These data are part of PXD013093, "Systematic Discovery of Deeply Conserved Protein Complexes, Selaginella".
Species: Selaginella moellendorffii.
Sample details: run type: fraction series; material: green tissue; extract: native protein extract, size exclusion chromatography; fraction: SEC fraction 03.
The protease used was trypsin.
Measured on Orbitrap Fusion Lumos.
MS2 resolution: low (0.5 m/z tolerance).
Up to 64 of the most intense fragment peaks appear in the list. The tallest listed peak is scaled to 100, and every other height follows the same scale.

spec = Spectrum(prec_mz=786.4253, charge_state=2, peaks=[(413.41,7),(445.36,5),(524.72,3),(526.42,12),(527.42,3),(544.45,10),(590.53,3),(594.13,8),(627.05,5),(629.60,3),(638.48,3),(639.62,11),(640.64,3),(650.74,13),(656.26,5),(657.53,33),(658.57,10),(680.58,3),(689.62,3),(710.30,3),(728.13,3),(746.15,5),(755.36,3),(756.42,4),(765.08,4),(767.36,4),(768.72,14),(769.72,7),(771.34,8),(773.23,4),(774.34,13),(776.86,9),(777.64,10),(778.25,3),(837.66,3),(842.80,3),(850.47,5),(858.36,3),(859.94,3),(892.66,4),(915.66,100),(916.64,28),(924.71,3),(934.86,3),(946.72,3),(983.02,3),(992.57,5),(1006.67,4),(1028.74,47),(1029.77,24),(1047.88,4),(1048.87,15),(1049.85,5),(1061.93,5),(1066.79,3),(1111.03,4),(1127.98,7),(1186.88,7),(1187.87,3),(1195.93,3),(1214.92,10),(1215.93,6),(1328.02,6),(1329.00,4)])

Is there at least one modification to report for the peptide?
No, nothing to report.

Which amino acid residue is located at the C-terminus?
R, that is, arginine.

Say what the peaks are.
590.53 y5, 689.62 y6 +V, 915.66 y8 +PE, 1028.74 y9 +L, 1214.92 y11 +SV, 1328.02 y12 +L, 544.45 b5, 657.53 b6 +L, 526.42 b5-H2O, 639.62 b6-H2O, 629.60 a6, 777.64 parent-H2O^2+, 527.42 b5-H2O isotope, 640.64 b6-H2O isotope, 658.57 b6 isotope, 916.64 y8 isotope, 1029.77 y9 isotope, 1215.93 y11 isotope, 1329.00 y12 isotope

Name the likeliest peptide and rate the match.
PFLSVLPEVQTADR
Match probability: 99%

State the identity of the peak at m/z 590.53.
Peak m/z 590.53 -> y5: the last 5 residues (QTADR), charge 1+.

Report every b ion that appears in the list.
b5 and b6.

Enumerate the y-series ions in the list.
y5, y6, y8, y9, y11 and y12.